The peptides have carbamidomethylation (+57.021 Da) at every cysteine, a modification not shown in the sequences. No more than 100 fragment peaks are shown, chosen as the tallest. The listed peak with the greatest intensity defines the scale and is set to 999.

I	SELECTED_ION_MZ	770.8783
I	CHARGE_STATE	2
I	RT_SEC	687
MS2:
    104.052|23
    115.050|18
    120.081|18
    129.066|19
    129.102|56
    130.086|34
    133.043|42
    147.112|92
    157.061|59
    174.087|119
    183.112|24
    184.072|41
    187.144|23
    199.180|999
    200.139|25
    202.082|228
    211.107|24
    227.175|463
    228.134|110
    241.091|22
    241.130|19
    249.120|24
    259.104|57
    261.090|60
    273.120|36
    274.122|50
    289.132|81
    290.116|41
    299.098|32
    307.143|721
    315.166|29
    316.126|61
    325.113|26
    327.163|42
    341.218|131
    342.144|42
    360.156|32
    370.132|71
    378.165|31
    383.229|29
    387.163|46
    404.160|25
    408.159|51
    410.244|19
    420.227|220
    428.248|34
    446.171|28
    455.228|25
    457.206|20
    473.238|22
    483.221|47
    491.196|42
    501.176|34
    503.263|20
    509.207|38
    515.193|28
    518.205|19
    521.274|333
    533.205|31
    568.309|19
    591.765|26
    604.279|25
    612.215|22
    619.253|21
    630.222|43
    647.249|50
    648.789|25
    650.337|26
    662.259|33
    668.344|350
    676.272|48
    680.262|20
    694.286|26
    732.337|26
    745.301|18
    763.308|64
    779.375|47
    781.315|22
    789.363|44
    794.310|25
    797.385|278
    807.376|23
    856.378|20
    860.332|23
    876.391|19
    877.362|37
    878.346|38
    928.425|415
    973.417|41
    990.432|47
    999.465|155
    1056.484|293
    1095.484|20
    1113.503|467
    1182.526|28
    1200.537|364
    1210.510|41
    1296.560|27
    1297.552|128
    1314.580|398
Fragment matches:
ion	m/z
y1 +K	147.112
y2 +C	307.143
y3 +I	420.227
y4 +T	521.274
y5 +F	668.344
y6 +E	797.385
y7 +M	928.425
y8 +A	999.465
y9 +G	1056.484
y10 +G	1113.503
y11 +S	1200.537
y12 +N	1314.580
b2 +LL	227.175
b3 +N	341.218
b4 +S	428.248
y1-H2O	129.102
y1-NH3	130.086
y2-H2O	289.132
y2-NH3	290.116
y4-H2O	503.263
y5-H2O	650.337
y6-H2O	779.375
y10-H2O	1095.484
y11-H2O	1182.526
y11-H2O^2+	591.765
y12-H2O	1296.560
y12-NH3	1297.552
y12-H2O^2+	648.789
b9-NH3	856.378
a2	199.180
internal GG	115.050
internal GA	129.066
internal NS-CO	174.087
internal NS-H2O	184.072
internal LN-CO	200.139
internal NS	202.082
internal LN	228.134
internal NSG-H2O	241.091
internal NSG	259.104
internal ME	261.090
internal SGGA	273.120
internal IC	274.122
internal LNS	315.166
internal NSGG	316.126
internal EFT-H2O	360.156
internal EFT	378.165
internal MEF	408.159
internal MEFT	509.207
imm. M	104.052
imm. F	120.081
imm. C(cam)	133.043
Suggested sequence: LLNSGGAMEFTICK (confident, 99%)
Formula: C66H109N17O21S2
Calculated monoisotopic mass: 1539.7425 Da
Precursor error: -0.3 ppm
Share of listed intensity explained: 82%
Observed mass: 1539.742 Da
Residues whose order the peaks leave open: none

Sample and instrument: Recorded for this sample: material: cells. Digestion was done with trypsin. Measured on Orbitrap Fusion Lumos.